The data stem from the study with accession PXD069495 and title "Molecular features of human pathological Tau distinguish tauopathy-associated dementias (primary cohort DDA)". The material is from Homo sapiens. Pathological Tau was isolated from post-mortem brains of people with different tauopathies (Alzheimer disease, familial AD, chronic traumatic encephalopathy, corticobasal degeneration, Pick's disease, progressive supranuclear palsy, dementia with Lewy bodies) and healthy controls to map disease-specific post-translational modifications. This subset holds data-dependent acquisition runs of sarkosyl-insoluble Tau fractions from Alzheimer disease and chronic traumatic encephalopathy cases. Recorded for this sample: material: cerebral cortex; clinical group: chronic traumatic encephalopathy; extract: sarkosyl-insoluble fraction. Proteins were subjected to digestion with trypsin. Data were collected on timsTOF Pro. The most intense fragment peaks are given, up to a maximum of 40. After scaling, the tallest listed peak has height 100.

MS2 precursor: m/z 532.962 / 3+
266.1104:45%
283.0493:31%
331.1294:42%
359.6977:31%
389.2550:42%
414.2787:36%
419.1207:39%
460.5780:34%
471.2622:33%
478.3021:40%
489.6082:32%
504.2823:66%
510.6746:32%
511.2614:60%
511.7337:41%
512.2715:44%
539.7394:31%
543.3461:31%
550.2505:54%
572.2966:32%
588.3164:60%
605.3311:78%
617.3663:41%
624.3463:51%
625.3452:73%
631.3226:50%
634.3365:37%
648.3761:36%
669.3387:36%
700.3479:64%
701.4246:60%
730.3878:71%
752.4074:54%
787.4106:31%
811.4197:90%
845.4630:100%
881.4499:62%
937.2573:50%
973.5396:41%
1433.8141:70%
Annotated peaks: y3 +ITR = 389.2550; y4 +D = 504.2823; y5 +L = 617.3663; y7 +EV = 845.4630; y8 +Q = 973.5396; b4 = 511.2614; b5 +L = 624.3463; b6 +Q = 752.4074; b7 +E = 881.4499
Putative peptide: RPEQLQEVLDITR, probability 99%
Chemical formula: C68H117N21O23
Theoretical neutral mass: 1595.8631 Da
Share of listed intensity explained: 27%
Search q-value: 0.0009
Protein's organism: Homo sapiens
Neutral mass: 1595.864 Da